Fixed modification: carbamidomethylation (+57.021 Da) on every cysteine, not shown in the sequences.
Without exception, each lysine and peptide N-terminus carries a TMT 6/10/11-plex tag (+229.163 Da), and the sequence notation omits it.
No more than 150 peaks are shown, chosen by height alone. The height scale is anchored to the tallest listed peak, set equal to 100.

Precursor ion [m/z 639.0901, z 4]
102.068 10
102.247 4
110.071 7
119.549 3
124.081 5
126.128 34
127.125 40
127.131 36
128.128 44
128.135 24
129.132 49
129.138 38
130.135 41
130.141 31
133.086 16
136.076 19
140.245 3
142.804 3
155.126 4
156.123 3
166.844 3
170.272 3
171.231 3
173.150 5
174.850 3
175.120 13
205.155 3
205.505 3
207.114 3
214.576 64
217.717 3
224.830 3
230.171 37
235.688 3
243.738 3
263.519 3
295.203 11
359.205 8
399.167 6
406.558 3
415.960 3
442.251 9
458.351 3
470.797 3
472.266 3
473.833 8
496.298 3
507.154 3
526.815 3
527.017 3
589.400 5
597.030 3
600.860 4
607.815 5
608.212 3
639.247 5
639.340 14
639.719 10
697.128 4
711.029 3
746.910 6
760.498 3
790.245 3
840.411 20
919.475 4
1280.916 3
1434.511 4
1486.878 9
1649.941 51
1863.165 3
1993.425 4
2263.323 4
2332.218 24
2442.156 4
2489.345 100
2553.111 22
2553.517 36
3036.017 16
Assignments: 175.120: y1 +R; 589.400: y3 +KG; 295.203: y3 2+; 1486.878: y9; 496.298: y9 3+; 1649.941: y10 +Y; 472.266: y6-H2O 2+; 442.251: b2-CH4SO; 840.411: b5-CH4SO; 136.076: Y immonium; 230.171: intact tag; 126.128: tag reporter; 127.125: tag reporter; 127.131: tag reporter; 128.128: tag reporter; 128.135: tag reporter; 129.132: tag reporter; 129.138: tag reporter; 130.135: tag reporter; 130.141: tag reporter
Best hit: M(ox)EPWDYPAKQEDKGR
Reliability: very likely
Modifications: oxidation on M1
Molecular formula: C105[13C]12H180N25[15N]3O33S
Theoretical neutral mass: 2552.3302 Da
Precursor error: +0.4 ppm
Matched intensity: 51%
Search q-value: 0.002
Protein match: Small ribosomal subunit protein mS34 (MRPS34, P82930)
Residues: 198-212
Organism: Homo sapiens
Residues the ladder does not order: M1-D5, P7-D12, K13-G14

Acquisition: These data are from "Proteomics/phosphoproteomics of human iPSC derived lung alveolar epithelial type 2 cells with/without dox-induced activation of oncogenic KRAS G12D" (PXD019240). Sample: Homo sapiens. Experimental condition: strain: iPSC line with NKX2-1 GFP and SFTPC tdTomato reporters; material: iPSC-derived alveolar epithelial type 2 cells; genotype: doxycycline-inducible KRAS G12D in AAVS1; extract: whole proteome; tmt mix: doxycycline vs vehicle. Proteolysis was carried out with trypsin. The instrument in this experiment was Q Exactive HF-X. Fragments with a clear isotope pattern were recalculated as singly charged ions.